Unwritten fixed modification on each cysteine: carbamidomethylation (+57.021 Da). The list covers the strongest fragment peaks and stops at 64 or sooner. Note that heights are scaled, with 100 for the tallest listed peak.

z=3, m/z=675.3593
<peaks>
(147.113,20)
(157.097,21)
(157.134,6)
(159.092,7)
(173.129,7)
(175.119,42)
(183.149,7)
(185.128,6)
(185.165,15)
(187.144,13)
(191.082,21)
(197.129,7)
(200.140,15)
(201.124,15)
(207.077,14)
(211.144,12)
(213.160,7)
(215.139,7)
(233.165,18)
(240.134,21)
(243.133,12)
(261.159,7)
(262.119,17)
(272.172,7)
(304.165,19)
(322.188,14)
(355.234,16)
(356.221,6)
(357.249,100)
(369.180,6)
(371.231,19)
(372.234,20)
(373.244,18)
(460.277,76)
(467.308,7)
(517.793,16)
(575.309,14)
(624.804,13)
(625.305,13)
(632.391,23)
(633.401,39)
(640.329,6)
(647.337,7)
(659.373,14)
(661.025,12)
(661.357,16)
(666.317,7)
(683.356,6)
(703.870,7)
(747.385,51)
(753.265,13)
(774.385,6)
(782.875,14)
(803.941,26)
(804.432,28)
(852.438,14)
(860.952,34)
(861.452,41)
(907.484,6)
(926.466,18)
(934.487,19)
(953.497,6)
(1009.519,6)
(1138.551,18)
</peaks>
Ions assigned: 175.119 y1; 460.277 y7++; 517.793 y8++; 575.309 y9++; 703.870 y11++; 747.385 y12++; 860.952 y14++; 934.487 y15++; 157.097 b1; 304.165 b2; 852.438 y14-NH3++; 861.452 y14++ M+1
Match: (carb)-LFNLSKEDDVRQYVVR - fairly high, 85%
PTMs: carbamylation on the N-terminus; Elemental formula: C89H142N26O28; Calculated mass: 2023.0487 Da; Explained intensity: 32%; Bonds covered: 8 of 15; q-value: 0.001; Organism: Mus musculus

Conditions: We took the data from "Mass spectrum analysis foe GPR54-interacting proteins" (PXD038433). The material is from Mus musculus. Experimental condition: strain: RAW264.7; material: macrophage cell line whole-cell lysate; time: 20 minutes; extract: anti-Gpr54 immunoprecipitation, on-bead tryptic digest. The proteins had been digested by trypsin. The instrument in this experiment was Q Exactive; ions were fragmented by HCD.